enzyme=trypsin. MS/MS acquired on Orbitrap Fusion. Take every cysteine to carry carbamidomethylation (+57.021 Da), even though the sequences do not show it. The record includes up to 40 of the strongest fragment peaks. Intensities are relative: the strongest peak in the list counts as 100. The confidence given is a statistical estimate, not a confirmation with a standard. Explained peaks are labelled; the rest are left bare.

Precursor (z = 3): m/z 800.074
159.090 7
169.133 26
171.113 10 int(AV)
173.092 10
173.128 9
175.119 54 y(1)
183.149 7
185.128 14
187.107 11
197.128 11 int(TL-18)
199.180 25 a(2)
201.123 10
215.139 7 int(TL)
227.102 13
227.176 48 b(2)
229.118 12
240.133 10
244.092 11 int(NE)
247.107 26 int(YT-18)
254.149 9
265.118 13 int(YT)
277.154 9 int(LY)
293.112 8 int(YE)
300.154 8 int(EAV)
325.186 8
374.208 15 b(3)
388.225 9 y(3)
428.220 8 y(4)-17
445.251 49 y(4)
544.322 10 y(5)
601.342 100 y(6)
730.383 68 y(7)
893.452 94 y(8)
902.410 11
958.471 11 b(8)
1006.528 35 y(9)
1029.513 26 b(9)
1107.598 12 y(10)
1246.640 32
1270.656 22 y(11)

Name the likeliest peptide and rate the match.
ILM[Oxidation]PMINEAVYTLYEGVGNVR
How sure: 90%
Other candidates: ILMPM[Oxidation]INEAVYTLYEGVGNVR [10%]
Localization is not certain.

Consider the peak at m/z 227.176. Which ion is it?
The ion at m/z 227.176 is b(2), corresponding to the first 2 residues (IL), charge 1+.

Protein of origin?
3-hydroxybutyryl-CoA dehydrogenase (bhbD, Q5LVI4, Ruegeria pomeroyi), residues 192 to 212.